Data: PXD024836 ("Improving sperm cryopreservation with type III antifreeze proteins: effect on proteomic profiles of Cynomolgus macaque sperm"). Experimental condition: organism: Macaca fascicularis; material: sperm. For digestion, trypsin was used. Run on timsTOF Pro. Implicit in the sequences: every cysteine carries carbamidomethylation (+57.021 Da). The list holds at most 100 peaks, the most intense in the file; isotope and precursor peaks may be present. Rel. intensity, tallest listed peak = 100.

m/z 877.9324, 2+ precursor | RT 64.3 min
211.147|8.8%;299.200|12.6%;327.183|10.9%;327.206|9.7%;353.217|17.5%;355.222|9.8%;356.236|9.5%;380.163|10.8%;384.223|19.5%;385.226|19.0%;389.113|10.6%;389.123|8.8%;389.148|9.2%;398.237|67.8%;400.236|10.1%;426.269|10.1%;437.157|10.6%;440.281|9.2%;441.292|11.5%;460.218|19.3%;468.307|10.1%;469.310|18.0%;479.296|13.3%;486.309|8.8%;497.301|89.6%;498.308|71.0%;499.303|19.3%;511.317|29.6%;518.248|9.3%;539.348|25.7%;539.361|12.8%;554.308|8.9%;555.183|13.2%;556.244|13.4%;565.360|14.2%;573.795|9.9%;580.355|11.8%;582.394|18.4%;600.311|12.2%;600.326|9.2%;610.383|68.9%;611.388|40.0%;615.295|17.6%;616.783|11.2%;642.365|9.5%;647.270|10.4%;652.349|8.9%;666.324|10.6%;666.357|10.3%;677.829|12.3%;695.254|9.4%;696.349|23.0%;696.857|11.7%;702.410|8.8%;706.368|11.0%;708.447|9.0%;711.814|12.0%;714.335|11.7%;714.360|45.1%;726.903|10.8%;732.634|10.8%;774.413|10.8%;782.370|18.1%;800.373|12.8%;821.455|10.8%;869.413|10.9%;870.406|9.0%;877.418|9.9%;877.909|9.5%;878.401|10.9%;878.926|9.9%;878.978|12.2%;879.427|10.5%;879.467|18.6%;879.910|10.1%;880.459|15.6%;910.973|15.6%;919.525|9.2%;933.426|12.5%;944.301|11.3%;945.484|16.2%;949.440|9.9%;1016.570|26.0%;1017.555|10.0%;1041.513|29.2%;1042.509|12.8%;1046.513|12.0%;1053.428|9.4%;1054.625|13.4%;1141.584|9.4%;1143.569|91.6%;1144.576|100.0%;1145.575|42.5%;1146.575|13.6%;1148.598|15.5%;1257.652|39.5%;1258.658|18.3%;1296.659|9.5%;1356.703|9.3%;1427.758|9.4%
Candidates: none found
Observed mass: 1753.850 Da